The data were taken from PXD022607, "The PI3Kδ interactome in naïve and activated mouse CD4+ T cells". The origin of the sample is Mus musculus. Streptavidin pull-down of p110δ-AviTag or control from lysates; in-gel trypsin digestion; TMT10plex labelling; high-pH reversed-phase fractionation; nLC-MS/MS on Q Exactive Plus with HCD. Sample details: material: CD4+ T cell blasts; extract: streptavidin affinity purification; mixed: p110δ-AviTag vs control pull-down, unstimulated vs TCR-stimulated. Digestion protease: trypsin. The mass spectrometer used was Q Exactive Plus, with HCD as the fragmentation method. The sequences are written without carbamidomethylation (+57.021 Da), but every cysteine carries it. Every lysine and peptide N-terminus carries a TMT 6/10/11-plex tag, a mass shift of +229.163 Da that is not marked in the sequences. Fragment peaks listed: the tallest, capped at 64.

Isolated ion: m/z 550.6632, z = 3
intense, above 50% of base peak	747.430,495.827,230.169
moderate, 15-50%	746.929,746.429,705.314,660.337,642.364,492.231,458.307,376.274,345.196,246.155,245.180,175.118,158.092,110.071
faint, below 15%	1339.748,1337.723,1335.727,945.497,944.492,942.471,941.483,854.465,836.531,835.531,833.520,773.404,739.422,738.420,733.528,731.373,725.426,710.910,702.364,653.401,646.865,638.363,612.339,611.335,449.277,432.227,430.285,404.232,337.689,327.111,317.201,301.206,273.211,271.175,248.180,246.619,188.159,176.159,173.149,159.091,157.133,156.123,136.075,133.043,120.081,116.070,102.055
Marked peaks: 376.274: y1 +K | 733.528: y2 +K | 495.827: y4^2 +AW | 653.401: y7^2 +SLD | 345.196: b1 +D | 432.227: b2 +S | 660.337: b4 +LD | 731.373: b5 +A | 317.201: a1 | 404.232: a2 | 159.091: immonium W | 230.169: tag ion
Candidate peptides:
1. DSLDAWKK (99%)
Modifications: only the fixed ones | Theoretical neutral mass: 1648.9757 Da | Share of listed intensity explained: 31% | Cleavages seen: 6 of 7 | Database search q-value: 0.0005 | Source protein: DnaJ heat shock protein family (Hsp40) member C13 (Dnajc13, D4AFX7) | Residues: 1286-1293